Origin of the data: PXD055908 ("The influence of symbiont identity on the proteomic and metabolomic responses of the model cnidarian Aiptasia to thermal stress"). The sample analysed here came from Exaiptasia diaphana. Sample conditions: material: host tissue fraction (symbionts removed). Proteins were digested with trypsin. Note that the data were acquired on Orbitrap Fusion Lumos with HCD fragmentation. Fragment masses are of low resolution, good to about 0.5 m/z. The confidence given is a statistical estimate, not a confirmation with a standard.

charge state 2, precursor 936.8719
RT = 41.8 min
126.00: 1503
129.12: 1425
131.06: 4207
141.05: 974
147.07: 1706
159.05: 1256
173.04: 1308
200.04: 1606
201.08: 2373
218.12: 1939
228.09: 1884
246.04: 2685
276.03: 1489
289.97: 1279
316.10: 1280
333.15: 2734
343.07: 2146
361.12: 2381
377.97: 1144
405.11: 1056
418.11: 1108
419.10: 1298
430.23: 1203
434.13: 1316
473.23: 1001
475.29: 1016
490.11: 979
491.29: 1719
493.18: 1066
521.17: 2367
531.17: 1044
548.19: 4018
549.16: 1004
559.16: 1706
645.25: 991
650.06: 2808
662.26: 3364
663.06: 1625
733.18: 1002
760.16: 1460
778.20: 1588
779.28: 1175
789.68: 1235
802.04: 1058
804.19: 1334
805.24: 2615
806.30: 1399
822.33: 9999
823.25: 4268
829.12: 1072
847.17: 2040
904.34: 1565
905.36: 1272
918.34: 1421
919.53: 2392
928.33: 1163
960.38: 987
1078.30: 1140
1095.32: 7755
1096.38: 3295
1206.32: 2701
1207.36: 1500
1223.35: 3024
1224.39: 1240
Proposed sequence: [Carbamidomethyl]-TSDC[Carbamidomethyl]EQC[Carbamidomethyl]IC[Carbamidomethyl]NGGTWK
Conf.: likely, 75%
Other contenders: other [long shot, 25%]
Neutral mass: 1871.729 Da
Fragment ions: y1+ 147.07, y2+ 333.15, y3+ 434.13, y4+ 491.29, y5+ 548.19, y6+ 662.26, y7+ 822.33, y9+ 1095.32, y10+ 1223.35, b2+ 246.04, b3+ 361.12, b4+ 521.17, b5+ 650.06, b6+ 778.20, y1-H2O+ 129.12, y2-NH3+ 316.10, y4-H2O+ 473.23, y5-NH3+ 531.17, y6-NH3+ 645.25, y8-NH3+ 918.34, b2-H2O+ 228.09, b3-H2O+ 343.07, b6-H2O+ 760.16, a1+ 131.06, a2+ 218.12, a4+ 493.18, y7-NH3+ or y13-H2O++ 805.24, y5+ 13C 549.16, y6+ 13C 663.06, y7+ 13C 823.25, y9+ 13C 1096.38, y10+ 13C 1224.39